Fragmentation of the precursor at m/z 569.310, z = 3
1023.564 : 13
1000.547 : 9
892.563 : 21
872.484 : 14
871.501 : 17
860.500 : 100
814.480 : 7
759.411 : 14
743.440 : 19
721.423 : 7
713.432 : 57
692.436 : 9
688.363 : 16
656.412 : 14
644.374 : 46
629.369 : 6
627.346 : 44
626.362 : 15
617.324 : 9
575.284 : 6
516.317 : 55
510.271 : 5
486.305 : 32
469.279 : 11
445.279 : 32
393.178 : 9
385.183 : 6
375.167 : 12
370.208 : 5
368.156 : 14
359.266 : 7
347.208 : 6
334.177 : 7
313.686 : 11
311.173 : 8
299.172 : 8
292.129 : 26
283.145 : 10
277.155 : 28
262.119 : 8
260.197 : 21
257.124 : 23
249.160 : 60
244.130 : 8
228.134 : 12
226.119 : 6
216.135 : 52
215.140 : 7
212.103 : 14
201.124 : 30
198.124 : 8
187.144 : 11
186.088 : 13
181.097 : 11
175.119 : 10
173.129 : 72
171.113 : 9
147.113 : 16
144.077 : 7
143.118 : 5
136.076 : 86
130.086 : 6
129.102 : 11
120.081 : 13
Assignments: 147.11: y1 +K | 260.20: y2 +L | 445.28: y4 +GQ | 516.32: y5 +A | 644.37: y6 +Q | 743.44: y7 +V | 814.48: y8 +A | 871.50: y9 +G | 1000.55: y10 +E | 201.12: b2 +SI | 129.10: y1-H2O | 130.09: y1-NH3 | 627.35: y6-NH3 | 575.28: b5-H2O | 688.36: b6-H2O | 173.13: a2 | 228.13: internal GAV | 257.12: internal QAG | 299.17: internal AVQ | 370.21: internal AVQA | 375.17: internal YQT-H2O | 385.18: internal QAGQ | 393.18: internal YQT | 136.08: imm(Y)
What it could be:
* SIYQTLEGAVQAGQLK [99%]
PTMs: none
Molecular formula: C75H124N20O25
Calculated monoisotopic mass: 1704.9046 Da
Bond coverage: 10 of 15
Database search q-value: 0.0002
Probable second peptide in the scan: IYFGGLPTLR (2+, m/z 568.83): 175.12: y1 | 277.16: b2 | 486.31: y4 | 656.41: y6 | 713.43: y7 | 860.50: y8 | 1023.56: y9

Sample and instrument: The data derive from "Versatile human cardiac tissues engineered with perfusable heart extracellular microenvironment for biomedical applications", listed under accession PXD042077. Taxonomy: Sus scrofa domesticus. Sample details: material: decellularized heart extracellular matrix hydrogel. The digest was prepared with trypsin. Acquired on Q Exactive HF with HCD.